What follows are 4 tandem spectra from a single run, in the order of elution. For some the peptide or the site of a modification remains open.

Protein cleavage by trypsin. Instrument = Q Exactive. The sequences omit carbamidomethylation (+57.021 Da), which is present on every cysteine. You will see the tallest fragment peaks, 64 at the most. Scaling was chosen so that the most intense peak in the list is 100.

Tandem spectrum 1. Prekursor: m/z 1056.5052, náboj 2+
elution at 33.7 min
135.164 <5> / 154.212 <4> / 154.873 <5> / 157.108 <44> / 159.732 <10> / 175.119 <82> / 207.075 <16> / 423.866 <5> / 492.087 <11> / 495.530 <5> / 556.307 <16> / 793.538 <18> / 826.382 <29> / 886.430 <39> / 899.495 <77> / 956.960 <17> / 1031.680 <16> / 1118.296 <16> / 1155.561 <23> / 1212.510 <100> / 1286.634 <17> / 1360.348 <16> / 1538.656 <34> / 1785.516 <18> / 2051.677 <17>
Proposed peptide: RPVSCPECPEPTQPTVTR picked at isotope +1
How sure: uncertain
Observed mass: 2110.996 Da (M+1 peak)
Fragment assignments:
| m/z | ion |
|---|---|
| 175.12 | y1 |
| 899.50 | y8 |
| 826.38 | b7 |
| 1212.51 | b10 |
| 1538.66 | b13 |
| 157.11 | y1-H2O |
| 556.31 | y5-NH3 |

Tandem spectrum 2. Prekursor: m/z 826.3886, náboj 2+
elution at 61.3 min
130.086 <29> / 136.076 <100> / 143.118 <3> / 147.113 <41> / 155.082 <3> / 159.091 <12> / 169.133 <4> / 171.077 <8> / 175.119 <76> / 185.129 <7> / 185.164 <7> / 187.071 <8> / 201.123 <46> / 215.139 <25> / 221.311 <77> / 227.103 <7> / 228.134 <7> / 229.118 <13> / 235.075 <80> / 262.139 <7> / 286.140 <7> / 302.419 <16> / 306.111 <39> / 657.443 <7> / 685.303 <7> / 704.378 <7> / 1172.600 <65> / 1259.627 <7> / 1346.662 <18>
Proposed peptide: M[+15.9949]SASSPEELTN[+0.9840]IIDK
How sure: probable
Molecular formula: C68H114N16O29S | Matched intensity: 55% | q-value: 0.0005 | Observed mass: 1650.763 Da
Fragment assignments:
| m/z | ion |
|---|---|
| 147.11 | y1 |
| 262.14 | y2 |
| 704.38 | y6 |
| 1172.60 | y10 |
| 1259.63 | y11 |
| 1346.66 | y12 |
| 235.08 | b2 |
| 306.11 | b3 |
| 130.09 | y1-NH3 |
| 171.08 | b2-CH4SO |
| 201.12 | int N[+0.9840]I-CO |
| 215.14 | int LT |
| 227.10 | int PE |
| 229.12 | int N[+0.9840]I |
| 685.30 | int PEELTN[+0.9840] |

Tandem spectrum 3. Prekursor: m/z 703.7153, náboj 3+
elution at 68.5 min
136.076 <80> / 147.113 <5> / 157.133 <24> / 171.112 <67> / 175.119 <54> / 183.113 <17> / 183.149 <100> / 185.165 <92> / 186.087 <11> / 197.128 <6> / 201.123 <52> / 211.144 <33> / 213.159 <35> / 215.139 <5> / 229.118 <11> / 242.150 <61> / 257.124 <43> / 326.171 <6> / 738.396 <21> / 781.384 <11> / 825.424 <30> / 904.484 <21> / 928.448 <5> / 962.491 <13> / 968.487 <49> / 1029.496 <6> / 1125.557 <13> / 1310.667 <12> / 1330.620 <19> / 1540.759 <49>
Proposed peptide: LGAIGSLSVGKYHSPFFATR picked at isotope +1
How sure: probable
Molecular formula: C98H150N26O26 | Matched intensity: 37% | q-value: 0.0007 | Observed mass: 2108.124 Da (M+1 peak)
Fragment assignments:
| m/z | ion |
|---|---|
| 175.12 | y1 |
| 738.40 | y6 |
| 825.42 | y7 |
| 962.49 | y8 |
| 1125.56 | y9 |
| 1310.67 | y11 |
| 171.11 | b2 |
| 242.15 | b3 |
| 136.08 | imm(Y) |

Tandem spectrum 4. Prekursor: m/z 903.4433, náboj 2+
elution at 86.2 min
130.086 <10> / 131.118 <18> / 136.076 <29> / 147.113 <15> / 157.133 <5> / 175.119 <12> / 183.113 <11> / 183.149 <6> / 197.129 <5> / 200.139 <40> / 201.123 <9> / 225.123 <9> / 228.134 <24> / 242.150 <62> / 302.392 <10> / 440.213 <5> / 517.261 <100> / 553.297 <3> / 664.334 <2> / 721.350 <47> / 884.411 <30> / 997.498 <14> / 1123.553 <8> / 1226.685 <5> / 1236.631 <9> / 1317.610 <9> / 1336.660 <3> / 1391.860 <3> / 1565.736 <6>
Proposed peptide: LQFTGFDIYGFPQ[+0.9840]GSK
How sure: probable
Molecular formula: C86H120N18O25 | Matched intensity: 63% | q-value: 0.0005 | Observed mass: 1804.872 Da
Fragment assignments:
| m/z | ion |
|---|---|
| 147.11 | y1 |
| 517.26 | y5 |
| 664.33 | y6 |
| 721.35 | y7 |
| 884.41 | y8 |
| 997.50 | y9 |
| 242.15 | b2 |
| 130.09 | y1-NH3 |
| 225.12 | b2-NH3 |
| 136.08 | imm(Y) |